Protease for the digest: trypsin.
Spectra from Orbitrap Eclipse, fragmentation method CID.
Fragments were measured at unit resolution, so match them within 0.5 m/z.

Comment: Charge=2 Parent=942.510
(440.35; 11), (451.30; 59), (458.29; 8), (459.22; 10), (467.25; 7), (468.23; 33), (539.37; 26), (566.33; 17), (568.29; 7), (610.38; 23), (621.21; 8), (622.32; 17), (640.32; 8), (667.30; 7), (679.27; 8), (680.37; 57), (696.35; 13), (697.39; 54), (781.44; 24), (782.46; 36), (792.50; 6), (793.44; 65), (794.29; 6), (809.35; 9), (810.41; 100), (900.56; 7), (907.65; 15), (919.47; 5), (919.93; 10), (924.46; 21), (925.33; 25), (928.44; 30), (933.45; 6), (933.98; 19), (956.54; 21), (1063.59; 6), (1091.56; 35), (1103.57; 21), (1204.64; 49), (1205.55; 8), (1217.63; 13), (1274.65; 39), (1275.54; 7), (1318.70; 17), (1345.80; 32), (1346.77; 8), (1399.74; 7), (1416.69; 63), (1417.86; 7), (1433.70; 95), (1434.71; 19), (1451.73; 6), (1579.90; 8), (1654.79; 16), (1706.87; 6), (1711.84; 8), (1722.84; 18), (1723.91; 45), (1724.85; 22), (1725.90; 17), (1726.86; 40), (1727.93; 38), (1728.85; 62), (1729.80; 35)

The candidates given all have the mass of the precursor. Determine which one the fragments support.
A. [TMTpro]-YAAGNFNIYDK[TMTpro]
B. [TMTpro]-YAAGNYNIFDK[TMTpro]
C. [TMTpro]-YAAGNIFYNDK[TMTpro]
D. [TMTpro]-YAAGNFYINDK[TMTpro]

Option D.

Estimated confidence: 0.99
Labelled peaks:
- 440.35: a1
- 451.30: y1
- 468.23: b1
- 539.37: b2
- 566.33: y2
- 610.38: b3
- 667.30: b4
- 680.37: y3
- 781.44: b5
- 793.44: y4
- 794.29: y4 isotope
- 900.56: a6
- 928.44: b6
- 933.45: p-H2O++
- 956.54: y5
- 1063.59: a7
- 1091.56: b7
- 1103.57: y6
- 1204.64: b8
- 1205.55: b8 isotope
- 1217.63: y7
- 1274.65: y8
- 1275.54: y8 isotope
- 1318.70: b9
- 1345.80: y9
- 1346.77: y9 isotope
- 1399.74: y10-NH3
- 1416.69: y10
- 1417.86: y10 isotope
- 1433.70: b10
- 1434.71: b10 isotope